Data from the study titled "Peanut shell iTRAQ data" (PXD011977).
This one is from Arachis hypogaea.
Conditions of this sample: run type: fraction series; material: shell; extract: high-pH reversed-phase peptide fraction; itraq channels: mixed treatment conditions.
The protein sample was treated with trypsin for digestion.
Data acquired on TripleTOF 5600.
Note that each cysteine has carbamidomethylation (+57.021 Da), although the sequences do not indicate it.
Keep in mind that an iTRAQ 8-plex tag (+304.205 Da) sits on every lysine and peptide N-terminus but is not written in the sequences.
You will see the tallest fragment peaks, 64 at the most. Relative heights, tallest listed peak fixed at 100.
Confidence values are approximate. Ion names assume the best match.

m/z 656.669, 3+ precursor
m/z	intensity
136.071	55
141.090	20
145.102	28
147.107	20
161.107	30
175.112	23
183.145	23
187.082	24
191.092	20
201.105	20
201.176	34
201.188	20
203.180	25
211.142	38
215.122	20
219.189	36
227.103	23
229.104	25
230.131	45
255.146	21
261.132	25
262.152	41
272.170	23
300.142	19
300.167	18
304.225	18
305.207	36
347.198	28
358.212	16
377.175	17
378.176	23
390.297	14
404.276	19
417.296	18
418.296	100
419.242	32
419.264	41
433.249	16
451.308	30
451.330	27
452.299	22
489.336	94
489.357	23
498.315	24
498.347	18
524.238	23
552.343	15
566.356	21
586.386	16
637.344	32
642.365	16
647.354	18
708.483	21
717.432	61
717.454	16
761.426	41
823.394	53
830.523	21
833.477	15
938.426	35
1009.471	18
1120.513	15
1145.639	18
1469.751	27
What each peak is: b1+ at 418.296; b2+ at 489.336; b4+ at 717.432; y7+ at 823.394; y2+ at 262.152; y8+ at 938.426; y4+ at 524.238; b5+ at 830.523; y9+ at 1009.471; b8+ at 1145.639; y3+ at 377.175; b3+ at 586.386; y10-H2O+ at 1120.513; a1+ at 390.297
Putative IDs: {"IAPMLEADGELFN(deam)SR": "99%"}
Molecular formula: C79[13C]7H138N21[15N]O28S; Theoretical neutral mass: 1966.9977 Da; Explained intensity: 30%; Bonds covered: 11 of 14; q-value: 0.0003; Source protein: 5'-nucleotidase domain-containing protein (Ahy_A01g000554, A0A445EKR7); Position in protein: 550-564; Protein's organism: Arachis hypogaea; Observed mass: 1966.985 Da